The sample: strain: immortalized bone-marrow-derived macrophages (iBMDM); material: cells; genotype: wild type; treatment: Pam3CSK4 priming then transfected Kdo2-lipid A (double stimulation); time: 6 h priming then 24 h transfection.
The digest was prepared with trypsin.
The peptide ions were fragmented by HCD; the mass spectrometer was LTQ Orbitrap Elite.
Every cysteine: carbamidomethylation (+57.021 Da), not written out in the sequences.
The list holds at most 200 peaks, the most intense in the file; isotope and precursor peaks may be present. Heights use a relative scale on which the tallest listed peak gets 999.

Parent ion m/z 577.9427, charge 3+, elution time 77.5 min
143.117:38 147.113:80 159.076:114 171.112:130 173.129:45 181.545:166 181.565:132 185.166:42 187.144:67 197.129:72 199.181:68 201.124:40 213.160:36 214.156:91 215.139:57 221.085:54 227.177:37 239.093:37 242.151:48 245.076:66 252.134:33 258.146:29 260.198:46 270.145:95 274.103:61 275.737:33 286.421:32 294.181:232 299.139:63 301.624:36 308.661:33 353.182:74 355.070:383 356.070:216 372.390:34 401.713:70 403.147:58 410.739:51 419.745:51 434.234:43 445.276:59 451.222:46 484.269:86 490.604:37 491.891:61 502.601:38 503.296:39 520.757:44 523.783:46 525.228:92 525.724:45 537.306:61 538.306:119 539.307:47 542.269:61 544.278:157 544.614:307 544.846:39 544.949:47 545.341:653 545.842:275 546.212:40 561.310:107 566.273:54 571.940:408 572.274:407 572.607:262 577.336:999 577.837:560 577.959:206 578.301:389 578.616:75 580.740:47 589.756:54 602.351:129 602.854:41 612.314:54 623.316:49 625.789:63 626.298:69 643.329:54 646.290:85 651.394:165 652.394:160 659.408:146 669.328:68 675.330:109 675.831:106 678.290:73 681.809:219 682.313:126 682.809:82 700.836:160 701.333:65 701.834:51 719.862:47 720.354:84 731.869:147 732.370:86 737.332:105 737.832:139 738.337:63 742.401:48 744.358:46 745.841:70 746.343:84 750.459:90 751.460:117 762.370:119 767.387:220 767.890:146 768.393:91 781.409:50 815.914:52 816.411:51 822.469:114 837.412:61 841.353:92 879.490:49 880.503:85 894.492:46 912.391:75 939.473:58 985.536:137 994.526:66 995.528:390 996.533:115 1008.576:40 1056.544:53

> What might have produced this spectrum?
1. QIQALEHAYDDLCR - very high, 99%

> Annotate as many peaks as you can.
a_2: 214.156
b_2: 242.151
b_3-NH3: 353.182
b_7-H2O++: 401.713
y_8++: 525.228
b_5-NH3: 537.306
parent-H2O+++: 571.940
parent-H2O+++ iso1: 572.274
parent-H2O+++ iso2: 572.607
y_9-H2O++: 580.740
y_9++: 589.756
y_10++: 646.290
y_5: 678.290
y_11++: 681.809
y_11++ iso1: 682.313
y_11++ iso2: 682.809
y_12-NH3++: 737.332
y_12-NH3++ iso1: 737.832
y_12-NH3++ iso2: 738.337
y_12++: 745.841
y_12++ iso1: 746.343
y_6: 841.353
y_7: 912.391

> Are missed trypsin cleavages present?
None present.